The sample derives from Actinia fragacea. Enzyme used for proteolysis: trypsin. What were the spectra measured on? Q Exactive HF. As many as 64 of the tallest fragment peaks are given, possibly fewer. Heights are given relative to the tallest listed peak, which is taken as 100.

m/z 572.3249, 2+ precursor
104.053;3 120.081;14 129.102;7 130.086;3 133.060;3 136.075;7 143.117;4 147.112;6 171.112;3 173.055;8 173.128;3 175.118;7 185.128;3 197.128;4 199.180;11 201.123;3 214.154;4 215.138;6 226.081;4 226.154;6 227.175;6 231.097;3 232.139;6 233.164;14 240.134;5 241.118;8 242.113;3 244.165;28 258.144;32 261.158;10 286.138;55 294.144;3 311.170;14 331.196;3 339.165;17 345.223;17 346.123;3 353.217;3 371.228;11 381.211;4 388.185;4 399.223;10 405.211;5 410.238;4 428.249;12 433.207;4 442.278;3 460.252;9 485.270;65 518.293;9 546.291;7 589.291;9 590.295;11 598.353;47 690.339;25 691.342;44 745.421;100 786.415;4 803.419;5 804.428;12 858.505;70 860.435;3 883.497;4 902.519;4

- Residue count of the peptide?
  Number of residues: 11.

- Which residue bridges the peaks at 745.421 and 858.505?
  The gap amounts to 113.084; the matching residue is leucine or isoleucine (L/I) at residue mass 113.084.

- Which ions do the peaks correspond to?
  [(120.081, "imm(F)"), (129.102, "y1-18"), (130.086, "y1-17"), (143.117, "internal GI-28"), (147.112, "y1"), (171.112, "internal GI"), (173.055, "b2"), (199.180, "internal II-28"), (226.154, "y2-18"), (227.175, "internal II"), (233.164, "internal IF-28"), (242.113, "internal GPS"), (244.165, "y2"), (258.144, "a3"), (261.158, "internal IF"), (286.138, "b3"), (331.196, "y3"), (339.165, "internal GPSP"), (371.228, "a4"), (381.211, "b4-18"), (399.223, "b4"), (410.238, "y4-18"), (428.249, "y4"), (485.270, "y5"), (518.293, "a5"), (546.291, "b5"), (598.353, "y6"), (745.421, "y7"), (858.505, "y8")]

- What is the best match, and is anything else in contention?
  N(+0.98)GIIFIGPSPK [98%]

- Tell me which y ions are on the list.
  y1, y2, y3, y4, y5, y6, y7 and y8.

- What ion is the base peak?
  The ion y7 gives the peak at m/z 745.421; it corresponds to the last 7 residues (FIGPSPK), charge 1+.